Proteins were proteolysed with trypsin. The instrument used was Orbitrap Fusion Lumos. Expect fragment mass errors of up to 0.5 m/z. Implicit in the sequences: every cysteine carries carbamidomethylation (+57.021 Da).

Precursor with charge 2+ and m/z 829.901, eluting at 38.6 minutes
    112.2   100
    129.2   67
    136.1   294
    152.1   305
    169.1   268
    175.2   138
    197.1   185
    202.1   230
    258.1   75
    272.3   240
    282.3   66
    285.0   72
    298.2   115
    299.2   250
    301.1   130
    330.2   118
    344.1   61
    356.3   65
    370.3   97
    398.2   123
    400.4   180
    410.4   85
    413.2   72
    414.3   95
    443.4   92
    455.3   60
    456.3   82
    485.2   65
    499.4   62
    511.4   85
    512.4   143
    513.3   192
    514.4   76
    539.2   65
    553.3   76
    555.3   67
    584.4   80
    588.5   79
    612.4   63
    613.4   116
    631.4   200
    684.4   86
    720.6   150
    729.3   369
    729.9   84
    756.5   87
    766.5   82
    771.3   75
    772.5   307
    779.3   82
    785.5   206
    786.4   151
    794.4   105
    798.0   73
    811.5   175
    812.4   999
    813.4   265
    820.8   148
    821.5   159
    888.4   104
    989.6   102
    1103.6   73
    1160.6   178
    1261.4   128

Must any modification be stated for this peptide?
No reportable modification.

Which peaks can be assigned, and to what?
y1 at 175.2; b2 at 202.1; y2 at 272.3; b3-NH3 at 282.3; b3 at 299.2; a4 at 370.3; b4 at 398.2; y3 at 400.4; b6-NH3 at 539.2; y5 at 613.4; y11^2 at 631.4; y13-H2O^2 at 720.6; y13^2 at 729.3; b8 at 771.3; precursor-H2O^2 at 820.8; y7 at 888.4; y8 at 989.6; y9 at 1103.6; y10 at 1160.6

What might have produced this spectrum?
- SNPVTGNTCDNVKPR, near certain, 99%

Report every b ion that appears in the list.
b2, b3, b4 and b8.

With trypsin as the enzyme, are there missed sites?
No, none.

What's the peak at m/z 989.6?
Peak at m/z 989.6, assigned y8: the last 8 residues (TCDNVKPR), charge 1+.